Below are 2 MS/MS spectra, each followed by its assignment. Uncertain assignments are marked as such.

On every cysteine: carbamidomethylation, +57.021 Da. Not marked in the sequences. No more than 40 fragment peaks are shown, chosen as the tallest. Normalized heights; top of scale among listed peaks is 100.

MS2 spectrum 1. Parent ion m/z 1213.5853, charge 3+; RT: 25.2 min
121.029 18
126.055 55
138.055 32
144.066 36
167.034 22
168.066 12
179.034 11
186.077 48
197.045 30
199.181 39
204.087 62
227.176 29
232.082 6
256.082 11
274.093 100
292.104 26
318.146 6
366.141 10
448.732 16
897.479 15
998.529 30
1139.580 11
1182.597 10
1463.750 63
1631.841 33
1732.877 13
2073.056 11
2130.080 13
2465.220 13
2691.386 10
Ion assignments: no ion series assigned
Suggested sequence: no reliable match

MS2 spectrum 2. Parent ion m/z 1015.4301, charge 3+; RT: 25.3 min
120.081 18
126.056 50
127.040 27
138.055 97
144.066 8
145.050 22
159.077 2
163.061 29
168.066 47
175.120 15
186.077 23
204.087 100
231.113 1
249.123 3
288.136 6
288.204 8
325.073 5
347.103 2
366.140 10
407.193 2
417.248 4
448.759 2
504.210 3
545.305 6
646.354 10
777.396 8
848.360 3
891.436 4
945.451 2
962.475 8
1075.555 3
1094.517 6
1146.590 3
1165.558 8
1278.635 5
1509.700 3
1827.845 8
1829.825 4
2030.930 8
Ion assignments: imm. F = 120.081, HexNAc fragment = 138.055, HexNAc fragment = 144.066, b2 = 159.077, HexNAc-2H2O = 168.066, y1 = 175.120, HexNAc-H2O = 186.077, HexNAc = 204.087, internal TF-H2O = 231.113, internal TF = 249.123, b3-H2O = 288.136, y2 = 288.204, internal DCA = 347.103, HexHexNAc = 366.140, b4 = 407.193, y3 = 417.248, b5-H2O = 504.210, y4 = 545.305, y5 = 646.354, y6 = 777.396, b8-H2O = 848.360, y7 = 891.436, y8-NH3 = 945.451, y8 = 962.475, y9 = 1075.555, y10 = 1146.590, Y0 = 1827.845, Y1 = 2030.930
Suggested sequence: GTFTDCALAN[Glycan:HexNAc2Hex5]MTQEIR (90%)
Monoisotopic mass: 3043.2520 Da; Matched intensity: 72%

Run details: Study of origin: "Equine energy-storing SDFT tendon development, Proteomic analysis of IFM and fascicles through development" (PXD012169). Material from Equus caballus was analysed. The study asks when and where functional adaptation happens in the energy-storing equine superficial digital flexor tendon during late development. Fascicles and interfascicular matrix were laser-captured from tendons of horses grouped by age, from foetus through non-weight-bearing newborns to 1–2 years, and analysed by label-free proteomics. Enzymatic digestion was performed using trypsin. MS/MS acquired on Q Exactive.